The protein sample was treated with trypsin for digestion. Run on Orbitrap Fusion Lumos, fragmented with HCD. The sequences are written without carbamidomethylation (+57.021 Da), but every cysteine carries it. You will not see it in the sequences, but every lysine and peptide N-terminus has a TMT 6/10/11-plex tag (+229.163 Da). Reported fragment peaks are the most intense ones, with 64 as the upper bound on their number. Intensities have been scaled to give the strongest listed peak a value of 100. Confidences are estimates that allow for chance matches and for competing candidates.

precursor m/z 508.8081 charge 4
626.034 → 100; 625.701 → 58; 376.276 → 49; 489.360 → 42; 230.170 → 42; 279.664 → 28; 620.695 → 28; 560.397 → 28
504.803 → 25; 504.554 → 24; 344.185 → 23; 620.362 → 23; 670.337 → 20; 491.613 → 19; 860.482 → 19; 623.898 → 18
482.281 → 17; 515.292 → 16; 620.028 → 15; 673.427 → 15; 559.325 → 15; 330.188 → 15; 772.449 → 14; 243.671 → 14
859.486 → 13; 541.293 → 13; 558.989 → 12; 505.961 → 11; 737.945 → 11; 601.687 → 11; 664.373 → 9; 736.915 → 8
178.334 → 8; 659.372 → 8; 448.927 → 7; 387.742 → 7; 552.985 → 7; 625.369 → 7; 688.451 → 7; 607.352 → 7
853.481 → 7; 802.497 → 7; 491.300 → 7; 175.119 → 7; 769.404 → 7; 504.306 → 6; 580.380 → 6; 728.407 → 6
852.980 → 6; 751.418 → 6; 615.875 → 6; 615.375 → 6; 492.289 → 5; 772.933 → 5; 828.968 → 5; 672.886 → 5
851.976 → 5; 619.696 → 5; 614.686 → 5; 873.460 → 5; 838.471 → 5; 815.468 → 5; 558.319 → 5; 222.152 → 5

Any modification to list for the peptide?
Nope.

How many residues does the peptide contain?
Number of residues: 12.

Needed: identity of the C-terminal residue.
Lysine, symbol K.

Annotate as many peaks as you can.
376.276 (y1 +K) | 489.360 (y2 +L) | 560.397 (y3 +A) | 688.451 (y4 +Q) | 802.497 (y5 +N) | 580.380 (y6++ +K) | 623.898 (y7++ +S) | 673.427 (y8++ +V) | 737.945 (y9++ +E) | 222.152 (b2++ +GR) | 558.319 (b3 +D) | 279.664 (b3++) | 344.185 (b4++ +E) | 873.460 (b6 +VS) | 672.886 (b8++ +KN) | 448.927 (b8+++) | 736.915 (b9++ +Q) | 491.613 (b9+++) | 515.292 (b10+++ +A) | 828.968 (b11++ +L) | 552.985 (b11+++) | 541.293 (b3-NH3) | 670.337 (b4-NH3) | 769.404 (b5-NH3) | 607.352 (b7-NH3++) | 664.373 (b8-NH3++) | 728.407 (b9-NH3++) | 504.306 (prec-H2O++++) | 504.554 (prec-NH3++++) | 230.170 (cleaved tag) | 504.803 (prec-NH3++++ 13C)

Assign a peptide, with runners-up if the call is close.
GRDEVSKNQALK, very strong

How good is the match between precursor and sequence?
With a calculated m/z of 508.8084, the error comes to -0.6 ppm.

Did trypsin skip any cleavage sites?
2 (after R2 and K7).

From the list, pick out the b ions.
b2, b3, b4, b6, b8, b9, b10 and b11.